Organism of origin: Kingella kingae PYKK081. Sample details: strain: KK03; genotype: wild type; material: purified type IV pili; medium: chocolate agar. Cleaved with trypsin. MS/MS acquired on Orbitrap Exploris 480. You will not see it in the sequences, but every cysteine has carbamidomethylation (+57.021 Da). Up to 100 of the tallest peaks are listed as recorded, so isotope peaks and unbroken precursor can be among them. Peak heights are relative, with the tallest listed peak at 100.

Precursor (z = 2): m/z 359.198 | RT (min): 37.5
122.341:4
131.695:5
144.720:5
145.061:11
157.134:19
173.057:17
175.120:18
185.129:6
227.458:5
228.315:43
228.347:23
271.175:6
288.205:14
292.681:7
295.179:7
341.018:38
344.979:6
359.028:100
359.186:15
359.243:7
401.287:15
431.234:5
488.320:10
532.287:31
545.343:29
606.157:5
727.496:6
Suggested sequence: DGGSLLR, probability 99%
Modified residues: none; Calculated monoisotopic mass: 716.3817 Da; Share of listed intensity explained: 28%; Cleavages seen: 5 of 6; Protein's organism: Kingella kingae; Neutral mass: 716.381 Da
Interpreted peaks:
545.343,y(5)
175.120,y(1)
173.057,b(2)
401.287,y(3)
288.205,y(2)
145.061,a(2)
488.320,y(4)
292.681,y(6)-H2O++
271.175,y(2)-NH3